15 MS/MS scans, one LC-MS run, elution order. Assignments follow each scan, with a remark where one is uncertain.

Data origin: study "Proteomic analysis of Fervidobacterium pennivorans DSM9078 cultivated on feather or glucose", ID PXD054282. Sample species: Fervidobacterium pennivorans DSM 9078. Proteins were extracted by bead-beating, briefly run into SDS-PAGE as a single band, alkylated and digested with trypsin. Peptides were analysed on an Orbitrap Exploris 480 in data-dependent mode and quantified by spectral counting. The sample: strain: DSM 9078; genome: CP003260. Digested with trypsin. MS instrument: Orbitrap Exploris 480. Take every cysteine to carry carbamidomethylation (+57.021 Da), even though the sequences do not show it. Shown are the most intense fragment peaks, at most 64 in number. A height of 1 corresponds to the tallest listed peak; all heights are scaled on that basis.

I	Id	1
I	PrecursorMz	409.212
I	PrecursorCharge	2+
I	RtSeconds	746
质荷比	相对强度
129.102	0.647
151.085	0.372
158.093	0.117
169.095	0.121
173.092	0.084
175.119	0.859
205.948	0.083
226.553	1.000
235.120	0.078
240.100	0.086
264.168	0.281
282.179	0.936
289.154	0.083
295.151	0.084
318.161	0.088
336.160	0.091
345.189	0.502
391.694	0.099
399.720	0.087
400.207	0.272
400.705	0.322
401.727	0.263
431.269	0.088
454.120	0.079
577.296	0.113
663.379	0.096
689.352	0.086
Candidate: unassigned
Observed mass: 816.409 Da

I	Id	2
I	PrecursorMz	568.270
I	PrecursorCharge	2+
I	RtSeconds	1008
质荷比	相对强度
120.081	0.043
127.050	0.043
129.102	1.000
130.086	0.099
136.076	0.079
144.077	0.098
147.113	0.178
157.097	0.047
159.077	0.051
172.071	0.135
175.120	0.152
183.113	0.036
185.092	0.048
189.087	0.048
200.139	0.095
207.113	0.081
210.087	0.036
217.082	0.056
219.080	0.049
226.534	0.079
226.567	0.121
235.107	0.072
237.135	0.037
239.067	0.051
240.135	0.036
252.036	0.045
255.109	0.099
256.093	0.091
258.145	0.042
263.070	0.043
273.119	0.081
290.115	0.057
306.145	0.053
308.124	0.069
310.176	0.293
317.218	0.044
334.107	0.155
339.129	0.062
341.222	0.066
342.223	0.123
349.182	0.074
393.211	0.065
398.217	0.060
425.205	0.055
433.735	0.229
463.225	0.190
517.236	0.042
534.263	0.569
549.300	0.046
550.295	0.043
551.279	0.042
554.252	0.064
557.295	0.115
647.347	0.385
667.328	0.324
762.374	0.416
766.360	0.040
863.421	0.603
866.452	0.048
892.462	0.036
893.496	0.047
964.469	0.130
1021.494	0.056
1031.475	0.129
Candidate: not identified
Observed mass: 1134.525 Da

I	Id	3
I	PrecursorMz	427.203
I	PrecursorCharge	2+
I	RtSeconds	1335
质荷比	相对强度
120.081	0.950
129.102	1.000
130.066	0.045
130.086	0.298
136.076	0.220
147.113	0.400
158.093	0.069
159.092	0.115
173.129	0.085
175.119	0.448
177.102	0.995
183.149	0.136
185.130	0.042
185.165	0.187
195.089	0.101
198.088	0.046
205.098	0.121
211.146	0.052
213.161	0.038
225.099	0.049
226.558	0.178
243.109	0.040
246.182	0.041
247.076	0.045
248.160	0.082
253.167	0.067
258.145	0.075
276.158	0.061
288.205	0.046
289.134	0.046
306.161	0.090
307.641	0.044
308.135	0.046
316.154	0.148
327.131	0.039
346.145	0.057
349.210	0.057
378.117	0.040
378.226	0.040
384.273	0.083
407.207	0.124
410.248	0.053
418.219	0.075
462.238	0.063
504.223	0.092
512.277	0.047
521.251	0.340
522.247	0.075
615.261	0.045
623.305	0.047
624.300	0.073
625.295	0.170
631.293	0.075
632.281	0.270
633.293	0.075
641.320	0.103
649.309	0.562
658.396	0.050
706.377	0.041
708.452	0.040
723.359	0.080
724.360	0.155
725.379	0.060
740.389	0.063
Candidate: GFQNTMR
How sure: 90%
Alternative assignments: none
Modifications: none; Share of listed intensity explained: 46%; Protein match: Flagellar hook-associated protein 2 (Ferpe_0199, H9UA07); Observed mass: 852.391 Da; Stretches of unproven order: G1-F2
Peak identities: 120.081 -> Imm-F | 158.093 -> y1-17 | 175.119 -> y1 | 177.102 -> a2 | 205.098 -> b2 | 243.109 -> int. QN | 289.134 -> y2-17 | 306.161 -> y2 | 316.154 -> y5-18(2+) | 407.207 -> y3 | 504.223 -> y4-17 | 521.251 -> y4 | 631.293 -> y5-18 | 632.281 -> y5-17 | 649.309 -> y5

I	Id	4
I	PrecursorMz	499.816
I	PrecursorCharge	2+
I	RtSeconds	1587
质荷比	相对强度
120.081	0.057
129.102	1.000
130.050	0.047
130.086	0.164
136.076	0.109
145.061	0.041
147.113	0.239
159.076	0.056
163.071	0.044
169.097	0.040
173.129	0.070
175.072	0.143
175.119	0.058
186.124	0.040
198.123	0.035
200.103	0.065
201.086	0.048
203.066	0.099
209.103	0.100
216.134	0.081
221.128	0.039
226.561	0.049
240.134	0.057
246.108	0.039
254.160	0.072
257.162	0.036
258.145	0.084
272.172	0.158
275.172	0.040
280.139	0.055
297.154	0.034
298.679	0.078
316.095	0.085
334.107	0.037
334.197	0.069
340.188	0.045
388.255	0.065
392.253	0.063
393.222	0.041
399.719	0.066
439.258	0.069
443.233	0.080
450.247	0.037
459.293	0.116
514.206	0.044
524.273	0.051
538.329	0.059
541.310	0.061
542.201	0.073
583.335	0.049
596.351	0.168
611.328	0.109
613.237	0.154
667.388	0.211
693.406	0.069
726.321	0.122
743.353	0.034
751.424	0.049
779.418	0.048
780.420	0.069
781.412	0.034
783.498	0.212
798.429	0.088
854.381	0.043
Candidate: SKPLEVVVK
How sure: 25%
Alternative assignments: none
Observed mass: 997.617 Da
Peak identities: 129.102 -> y1-18 | 130.086 -> y1-17 | 147.113 -> y1 | 198.123 -> b2-18 | 216.134 -> b2 | 392.253 -> y7(2+) | 783.498 -> y7

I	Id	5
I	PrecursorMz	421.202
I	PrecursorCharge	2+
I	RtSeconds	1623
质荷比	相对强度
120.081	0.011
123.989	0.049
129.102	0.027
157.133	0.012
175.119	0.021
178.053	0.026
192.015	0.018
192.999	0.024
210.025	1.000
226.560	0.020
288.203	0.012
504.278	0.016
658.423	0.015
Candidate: not identified
Observed mass: 840.389 Da

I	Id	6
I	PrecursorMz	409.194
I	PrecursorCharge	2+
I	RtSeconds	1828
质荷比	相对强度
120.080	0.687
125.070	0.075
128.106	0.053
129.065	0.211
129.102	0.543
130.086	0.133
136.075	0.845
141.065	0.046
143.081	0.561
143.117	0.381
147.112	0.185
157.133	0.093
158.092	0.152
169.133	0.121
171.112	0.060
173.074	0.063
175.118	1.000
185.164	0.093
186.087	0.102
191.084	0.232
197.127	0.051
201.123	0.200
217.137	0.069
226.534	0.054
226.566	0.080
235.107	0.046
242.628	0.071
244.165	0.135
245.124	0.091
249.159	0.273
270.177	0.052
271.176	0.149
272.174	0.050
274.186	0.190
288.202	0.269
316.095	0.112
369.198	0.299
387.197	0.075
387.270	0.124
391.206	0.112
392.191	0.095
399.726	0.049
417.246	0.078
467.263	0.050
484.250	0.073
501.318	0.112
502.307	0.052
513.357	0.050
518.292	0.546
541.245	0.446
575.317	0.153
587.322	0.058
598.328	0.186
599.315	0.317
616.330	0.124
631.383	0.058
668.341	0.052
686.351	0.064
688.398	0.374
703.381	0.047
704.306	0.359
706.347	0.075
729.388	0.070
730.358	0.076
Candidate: unidentified
Observed mass: 816.373 Da

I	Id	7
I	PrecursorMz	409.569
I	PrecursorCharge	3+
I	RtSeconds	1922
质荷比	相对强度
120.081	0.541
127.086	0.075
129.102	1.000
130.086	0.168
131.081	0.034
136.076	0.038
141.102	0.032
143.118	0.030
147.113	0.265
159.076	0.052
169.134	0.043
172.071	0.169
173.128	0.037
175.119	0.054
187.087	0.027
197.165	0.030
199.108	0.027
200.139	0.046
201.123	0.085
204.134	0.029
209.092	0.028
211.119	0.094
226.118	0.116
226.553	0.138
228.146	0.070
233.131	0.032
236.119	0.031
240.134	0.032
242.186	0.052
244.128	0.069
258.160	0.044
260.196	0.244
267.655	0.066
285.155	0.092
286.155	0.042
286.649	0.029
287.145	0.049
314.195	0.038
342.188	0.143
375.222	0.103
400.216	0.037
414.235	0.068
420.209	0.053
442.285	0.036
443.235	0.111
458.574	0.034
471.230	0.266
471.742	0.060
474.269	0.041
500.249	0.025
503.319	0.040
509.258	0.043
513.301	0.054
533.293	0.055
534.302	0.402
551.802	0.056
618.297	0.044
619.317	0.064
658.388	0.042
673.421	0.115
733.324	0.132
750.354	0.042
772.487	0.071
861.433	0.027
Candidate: no reliable match
Observed mass: 1225.685 Da

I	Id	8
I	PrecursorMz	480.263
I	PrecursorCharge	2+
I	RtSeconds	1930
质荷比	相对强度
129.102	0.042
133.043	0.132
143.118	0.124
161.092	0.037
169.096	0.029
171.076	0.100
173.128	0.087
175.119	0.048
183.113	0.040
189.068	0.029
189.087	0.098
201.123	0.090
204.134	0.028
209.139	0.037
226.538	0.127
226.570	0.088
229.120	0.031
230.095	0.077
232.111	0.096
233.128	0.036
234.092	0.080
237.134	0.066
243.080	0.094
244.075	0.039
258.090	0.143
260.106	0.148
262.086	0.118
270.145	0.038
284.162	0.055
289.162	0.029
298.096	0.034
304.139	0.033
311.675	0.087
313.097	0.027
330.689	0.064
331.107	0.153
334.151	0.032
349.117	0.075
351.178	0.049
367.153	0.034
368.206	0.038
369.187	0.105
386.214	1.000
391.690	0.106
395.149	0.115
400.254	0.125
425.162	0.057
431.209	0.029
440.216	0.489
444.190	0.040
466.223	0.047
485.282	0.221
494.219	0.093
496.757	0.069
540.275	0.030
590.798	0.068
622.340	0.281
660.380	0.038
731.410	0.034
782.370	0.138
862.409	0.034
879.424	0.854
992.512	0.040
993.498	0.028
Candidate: no confident match
Observed mass: 958.511 Da
Part of the spectrum fits: VCTSLPCHVPGGR/3 at m/z 480.57, with 175.119 -> y1 | 260.106 -> b2 | 289.162 -> y3 | 386.214 -> y4 | 485.282 -> y5 | 622.340 -> y6 | 782.370 -> y7 | 879.424 -> y8 | 992.512 -> y9

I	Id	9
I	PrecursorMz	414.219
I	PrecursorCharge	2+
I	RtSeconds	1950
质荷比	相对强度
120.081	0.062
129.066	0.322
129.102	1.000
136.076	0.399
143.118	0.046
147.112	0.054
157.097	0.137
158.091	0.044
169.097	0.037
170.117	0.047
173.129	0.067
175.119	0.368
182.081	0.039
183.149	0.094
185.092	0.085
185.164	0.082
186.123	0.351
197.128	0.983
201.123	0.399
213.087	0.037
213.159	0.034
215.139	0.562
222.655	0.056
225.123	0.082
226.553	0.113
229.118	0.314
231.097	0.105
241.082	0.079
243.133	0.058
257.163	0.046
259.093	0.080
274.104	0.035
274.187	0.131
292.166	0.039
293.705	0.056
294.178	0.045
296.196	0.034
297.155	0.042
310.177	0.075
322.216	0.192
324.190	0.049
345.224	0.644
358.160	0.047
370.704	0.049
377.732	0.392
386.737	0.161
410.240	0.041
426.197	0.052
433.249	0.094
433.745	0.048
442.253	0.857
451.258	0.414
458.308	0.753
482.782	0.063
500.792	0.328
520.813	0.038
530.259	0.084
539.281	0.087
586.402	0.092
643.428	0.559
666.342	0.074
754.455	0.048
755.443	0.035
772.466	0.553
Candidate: no confident match
Observed mass: 826.423 Da
Part of the spectrum fits: EIVEEGKIAVR/3 at m/z 414.91, with 175.119 -> y1 | 243.133 -> b2 | 274.187 -> y2 | 345.224 -> y3 | 458.308 -> y4 | 586.402 -> y5 | 643.428 -> y6 | 772.466 -> y7

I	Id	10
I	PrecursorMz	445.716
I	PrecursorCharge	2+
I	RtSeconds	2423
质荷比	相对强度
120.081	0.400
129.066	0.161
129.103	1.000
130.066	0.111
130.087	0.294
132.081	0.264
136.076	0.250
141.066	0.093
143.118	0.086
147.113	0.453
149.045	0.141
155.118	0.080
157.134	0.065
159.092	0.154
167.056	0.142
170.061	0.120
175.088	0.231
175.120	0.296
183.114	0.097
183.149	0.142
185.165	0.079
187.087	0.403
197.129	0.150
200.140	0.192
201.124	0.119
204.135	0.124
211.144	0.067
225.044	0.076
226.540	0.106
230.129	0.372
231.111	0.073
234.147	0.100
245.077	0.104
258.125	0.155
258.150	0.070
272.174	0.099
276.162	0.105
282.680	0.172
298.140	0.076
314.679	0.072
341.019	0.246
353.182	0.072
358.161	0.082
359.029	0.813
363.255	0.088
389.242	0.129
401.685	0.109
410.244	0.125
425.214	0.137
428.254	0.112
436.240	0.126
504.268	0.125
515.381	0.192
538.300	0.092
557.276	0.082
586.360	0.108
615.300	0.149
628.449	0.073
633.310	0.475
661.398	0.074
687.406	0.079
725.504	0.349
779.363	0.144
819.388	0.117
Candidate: AWEDLEK
How sure: 90%
Alternative assignments: none
Modifications: none; Share of listed intensity explained: 32%; Protein match: Phosphoesterase (Ferpe_1562, H9UDN6); Observed mass: 889.417 Da; Stretches of unproven order: L5-E6
Peak identities: 129.103 -> y1-18 | 130.087 -> y1-17 | 147.113 -> y1 | 159.092 -> Imm-W | 230.129 -> a2 | 258.125 -> b2 | 358.161 -> int. EDL | 389.242 -> y3 | 401.685 -> y6-17(2+) | 504.268 -> y4 | 615.300 -> y5-18 | 633.310 -> y5 | 819.388 -> y6

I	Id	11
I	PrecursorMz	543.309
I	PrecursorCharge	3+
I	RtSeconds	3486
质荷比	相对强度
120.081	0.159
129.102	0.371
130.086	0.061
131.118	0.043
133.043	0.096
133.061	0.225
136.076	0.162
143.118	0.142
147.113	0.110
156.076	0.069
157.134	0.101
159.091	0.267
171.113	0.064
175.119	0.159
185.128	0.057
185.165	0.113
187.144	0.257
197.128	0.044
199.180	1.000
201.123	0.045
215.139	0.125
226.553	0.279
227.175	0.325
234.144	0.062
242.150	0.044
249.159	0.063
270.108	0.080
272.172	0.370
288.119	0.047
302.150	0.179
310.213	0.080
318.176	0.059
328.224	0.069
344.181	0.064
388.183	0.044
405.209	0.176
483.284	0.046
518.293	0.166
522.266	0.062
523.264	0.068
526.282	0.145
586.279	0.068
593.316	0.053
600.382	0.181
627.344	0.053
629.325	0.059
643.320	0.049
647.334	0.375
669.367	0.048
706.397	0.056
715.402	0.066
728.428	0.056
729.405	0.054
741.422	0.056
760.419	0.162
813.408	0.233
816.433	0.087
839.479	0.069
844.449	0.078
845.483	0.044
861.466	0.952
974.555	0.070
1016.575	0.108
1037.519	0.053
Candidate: no reliable match
Observed mass: 1626.905 Da

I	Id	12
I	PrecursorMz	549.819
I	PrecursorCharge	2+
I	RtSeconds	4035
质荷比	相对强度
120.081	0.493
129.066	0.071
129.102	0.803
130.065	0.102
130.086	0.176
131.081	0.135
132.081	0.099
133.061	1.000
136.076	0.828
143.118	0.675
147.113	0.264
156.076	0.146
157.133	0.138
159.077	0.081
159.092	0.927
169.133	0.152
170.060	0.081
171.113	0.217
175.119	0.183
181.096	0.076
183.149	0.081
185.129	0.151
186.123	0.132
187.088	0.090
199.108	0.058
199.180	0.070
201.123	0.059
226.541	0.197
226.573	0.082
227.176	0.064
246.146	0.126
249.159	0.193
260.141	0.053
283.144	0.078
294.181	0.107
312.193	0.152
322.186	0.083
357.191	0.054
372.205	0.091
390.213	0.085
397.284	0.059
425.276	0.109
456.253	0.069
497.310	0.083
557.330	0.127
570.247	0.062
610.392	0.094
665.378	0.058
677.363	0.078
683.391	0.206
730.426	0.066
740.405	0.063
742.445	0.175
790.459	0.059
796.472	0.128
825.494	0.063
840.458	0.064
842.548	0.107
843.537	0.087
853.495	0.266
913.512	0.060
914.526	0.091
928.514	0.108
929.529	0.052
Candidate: none found
Observed mass: 1097.623 Da

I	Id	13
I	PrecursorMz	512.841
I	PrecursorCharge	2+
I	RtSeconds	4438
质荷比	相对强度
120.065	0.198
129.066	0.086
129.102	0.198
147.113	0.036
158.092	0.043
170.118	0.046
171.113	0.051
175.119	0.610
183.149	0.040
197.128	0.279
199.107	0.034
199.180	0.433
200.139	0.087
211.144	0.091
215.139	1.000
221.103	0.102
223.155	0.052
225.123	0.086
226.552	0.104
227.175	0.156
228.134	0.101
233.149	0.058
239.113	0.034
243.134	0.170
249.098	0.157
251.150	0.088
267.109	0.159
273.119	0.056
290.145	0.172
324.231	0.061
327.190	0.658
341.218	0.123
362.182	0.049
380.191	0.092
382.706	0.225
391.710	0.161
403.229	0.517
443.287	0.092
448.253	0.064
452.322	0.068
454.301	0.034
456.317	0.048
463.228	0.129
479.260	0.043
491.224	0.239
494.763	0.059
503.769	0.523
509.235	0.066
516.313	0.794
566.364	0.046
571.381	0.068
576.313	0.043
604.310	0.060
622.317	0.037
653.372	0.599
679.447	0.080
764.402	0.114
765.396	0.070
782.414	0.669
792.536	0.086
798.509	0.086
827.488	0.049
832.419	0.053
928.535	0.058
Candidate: no confident match
Observed mass: 1023.667 Da

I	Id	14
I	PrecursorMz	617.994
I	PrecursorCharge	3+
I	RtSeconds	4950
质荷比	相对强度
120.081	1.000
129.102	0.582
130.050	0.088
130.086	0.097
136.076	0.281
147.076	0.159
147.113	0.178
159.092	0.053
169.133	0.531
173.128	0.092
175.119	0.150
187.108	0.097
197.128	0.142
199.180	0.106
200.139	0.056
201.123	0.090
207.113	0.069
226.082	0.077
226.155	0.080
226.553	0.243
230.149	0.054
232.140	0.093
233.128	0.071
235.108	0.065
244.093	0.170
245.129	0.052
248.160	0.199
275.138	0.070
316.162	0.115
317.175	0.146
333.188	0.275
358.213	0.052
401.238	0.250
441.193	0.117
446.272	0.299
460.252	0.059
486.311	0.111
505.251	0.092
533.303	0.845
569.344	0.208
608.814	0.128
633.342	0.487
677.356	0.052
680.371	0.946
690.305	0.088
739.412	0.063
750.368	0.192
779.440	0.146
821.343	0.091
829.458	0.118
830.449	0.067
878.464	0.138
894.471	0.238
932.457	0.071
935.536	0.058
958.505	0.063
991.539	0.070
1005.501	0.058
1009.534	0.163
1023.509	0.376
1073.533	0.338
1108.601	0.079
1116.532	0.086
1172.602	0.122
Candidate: none found
Observed mass: 1850.960 Da

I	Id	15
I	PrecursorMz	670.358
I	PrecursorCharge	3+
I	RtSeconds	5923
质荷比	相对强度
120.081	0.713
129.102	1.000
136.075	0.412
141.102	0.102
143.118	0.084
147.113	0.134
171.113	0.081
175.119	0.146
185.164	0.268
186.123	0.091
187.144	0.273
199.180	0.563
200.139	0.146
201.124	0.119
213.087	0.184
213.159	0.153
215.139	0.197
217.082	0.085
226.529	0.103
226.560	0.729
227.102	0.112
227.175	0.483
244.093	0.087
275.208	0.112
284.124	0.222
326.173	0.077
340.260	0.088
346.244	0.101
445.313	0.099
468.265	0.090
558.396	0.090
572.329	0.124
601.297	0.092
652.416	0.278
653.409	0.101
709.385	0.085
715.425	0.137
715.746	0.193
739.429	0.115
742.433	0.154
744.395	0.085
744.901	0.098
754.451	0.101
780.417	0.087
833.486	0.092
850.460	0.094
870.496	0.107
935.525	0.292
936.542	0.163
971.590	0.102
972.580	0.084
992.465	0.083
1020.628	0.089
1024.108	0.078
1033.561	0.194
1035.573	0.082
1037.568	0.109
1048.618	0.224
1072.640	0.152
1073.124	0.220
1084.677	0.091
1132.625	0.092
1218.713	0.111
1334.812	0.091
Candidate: GKFSSLADAVYQAVIHFR
How sure: 90%
Alternative assignments: none
Modifications: none; Share of listed intensity explained: 18%; Protein match: Diguanylate cyclase (GGDEF) domain-containing protein (Ferpe_1152, H9UCK9); Observed mass: 2008.052 Da; Stretches of unproven order: G1-K2, F3-A9, A13-V14, I15-F17
Peak identities: 120.081 -> Imm-F | 136.075 -> Imm-Y | 175.119 -> y1 | 186.123 -> b2 | 572.329 -> y4 | 742.433 -> y6 | 870.496 -> y7 | 1033.561 -> y8 | 1132.625 -> y9